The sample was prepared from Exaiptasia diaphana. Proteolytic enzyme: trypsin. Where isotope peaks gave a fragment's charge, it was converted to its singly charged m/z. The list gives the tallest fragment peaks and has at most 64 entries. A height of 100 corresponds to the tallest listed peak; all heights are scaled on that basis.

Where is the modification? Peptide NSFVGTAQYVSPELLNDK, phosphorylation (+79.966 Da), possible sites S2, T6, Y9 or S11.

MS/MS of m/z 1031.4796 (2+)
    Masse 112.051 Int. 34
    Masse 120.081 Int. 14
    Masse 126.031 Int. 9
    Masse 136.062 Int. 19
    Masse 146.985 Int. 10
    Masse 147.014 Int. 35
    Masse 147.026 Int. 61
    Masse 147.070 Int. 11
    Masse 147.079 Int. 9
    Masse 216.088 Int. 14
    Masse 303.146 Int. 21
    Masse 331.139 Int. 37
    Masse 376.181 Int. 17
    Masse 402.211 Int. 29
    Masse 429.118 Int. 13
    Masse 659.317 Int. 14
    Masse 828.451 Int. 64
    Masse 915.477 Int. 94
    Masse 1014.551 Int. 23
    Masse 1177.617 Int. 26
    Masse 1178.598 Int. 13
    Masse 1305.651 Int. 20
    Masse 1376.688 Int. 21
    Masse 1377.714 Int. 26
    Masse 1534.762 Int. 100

The signal assigned to b3 at 429.118 and y14 at 1534.762 is compatible with S2 and not with T6. Ion evidence (y10 at 1177.617, y12 at 1376.688 and y14 at 1534.762) fits S2, not Y9. The ion evidence from y8 at 915.477, y10 at 1177.617 and y14 at 1534.762 matches a modified S2 and not a modification on S11. The answer is S2, corresponding to NS(ph)FVGTAQYVSPELLNDK.

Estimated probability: 99%
Explained peaks:
  1534.762 y14
  915.477 y8
  828.451 y7
  331.139 b3-98
  1177.617 y10
  1014.551 y9
  1376.688 y12
  1305.651 y11
  376.181 y3
  120.081 immonium F
  659.317 b7-98
  429.118 b3